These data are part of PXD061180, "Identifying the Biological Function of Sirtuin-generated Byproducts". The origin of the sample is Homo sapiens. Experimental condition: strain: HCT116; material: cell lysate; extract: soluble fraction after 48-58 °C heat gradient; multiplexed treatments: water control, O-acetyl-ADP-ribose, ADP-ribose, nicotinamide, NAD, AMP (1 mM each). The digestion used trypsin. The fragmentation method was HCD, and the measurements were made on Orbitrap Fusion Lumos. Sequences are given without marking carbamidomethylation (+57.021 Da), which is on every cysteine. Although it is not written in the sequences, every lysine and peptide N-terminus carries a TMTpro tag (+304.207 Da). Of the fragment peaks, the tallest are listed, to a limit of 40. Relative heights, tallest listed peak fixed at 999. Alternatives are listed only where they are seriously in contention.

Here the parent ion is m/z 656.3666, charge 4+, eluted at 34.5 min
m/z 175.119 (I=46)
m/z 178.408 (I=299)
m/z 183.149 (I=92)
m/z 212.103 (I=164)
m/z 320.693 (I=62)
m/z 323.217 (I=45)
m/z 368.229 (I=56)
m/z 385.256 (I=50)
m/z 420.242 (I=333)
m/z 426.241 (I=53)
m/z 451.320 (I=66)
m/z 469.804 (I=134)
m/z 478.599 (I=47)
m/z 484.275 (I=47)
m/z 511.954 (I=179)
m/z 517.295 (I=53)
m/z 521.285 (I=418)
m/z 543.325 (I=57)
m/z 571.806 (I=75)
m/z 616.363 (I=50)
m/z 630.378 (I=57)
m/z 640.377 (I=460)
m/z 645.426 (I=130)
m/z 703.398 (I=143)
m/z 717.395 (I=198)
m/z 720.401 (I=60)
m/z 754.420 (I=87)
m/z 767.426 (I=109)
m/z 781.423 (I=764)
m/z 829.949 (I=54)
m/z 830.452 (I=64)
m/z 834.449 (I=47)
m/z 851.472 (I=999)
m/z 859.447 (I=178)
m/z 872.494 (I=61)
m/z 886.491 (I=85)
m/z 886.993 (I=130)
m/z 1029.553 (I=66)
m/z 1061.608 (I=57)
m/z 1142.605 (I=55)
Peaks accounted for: {"851.472": "y8", "781.423": "b11++", "640.377": "y6", "521.285": "b11+++", "420.242": "b1", "717.395": "b10++", "859.447": "b5", "212.103": "int(PN)", "886.993": "b13++ 13C", "754.420": "y7", "886.491": "b13++", "830.452": "b12++ 13C", "320.693": "y6++", "543.325": "y5", "1061.608": "y10", "368.229": "y3-NH3", "829.949": "b12++", "517.295": "b2", "426.241": "y8++", "616.363": "b3", "385.256": "y3", "478.599": "b10+++", "834.449": "y8-NH3", "175.119": "y1"}
Top hit: DPVQDHRPLAQPLPNPSAPLR (prob. 99%)
Modified residues: only the fixed ones
Monoisotopic mass: 2621.4363 Da
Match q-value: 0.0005
From protein: Katanin p80 WD40 repeat-containing subunit B1 (KATNB1, Q9BVA0)
Residues: 314-334
Species: Homo sapiens
Observed mass: 2621.437 Da